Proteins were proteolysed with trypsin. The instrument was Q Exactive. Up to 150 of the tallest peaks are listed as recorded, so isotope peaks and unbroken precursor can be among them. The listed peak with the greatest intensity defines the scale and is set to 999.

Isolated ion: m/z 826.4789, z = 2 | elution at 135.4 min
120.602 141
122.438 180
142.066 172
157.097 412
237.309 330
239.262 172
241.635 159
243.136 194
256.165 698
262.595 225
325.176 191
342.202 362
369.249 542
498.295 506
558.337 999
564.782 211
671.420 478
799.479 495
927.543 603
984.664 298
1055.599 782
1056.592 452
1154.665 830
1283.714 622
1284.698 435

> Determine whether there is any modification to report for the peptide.
Yes. The peptide carries the following: carbamylation on the N-terminus.

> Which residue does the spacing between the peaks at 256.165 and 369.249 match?
The gap equals 113.084 and corresponds to leucine or isoleucine (L/I), which has a residue mass of 113.084.

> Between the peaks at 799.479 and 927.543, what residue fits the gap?
That is a gap of 128.064, so it matches glutamine (Q) (residue mass 128.059).

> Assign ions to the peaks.
558.337,y6
671.420,y7 +L
799.479,y8 +Q
927.543,y9 +Q
1055.599,y10 +Q
1154.665,y11 +V
1283.714,y12 +E
157.097,b1 +(+43.01)-L
256.165,b2 +V
369.249,b3 +L
498.295,b4 +E
243.136,int LE
342.202,int VLE

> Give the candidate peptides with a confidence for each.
{"(+43.01)-LVLEVQQQLGGGIVR": "90%"}

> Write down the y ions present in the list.
y6, y7, y8, y9, y10, y11 and y12.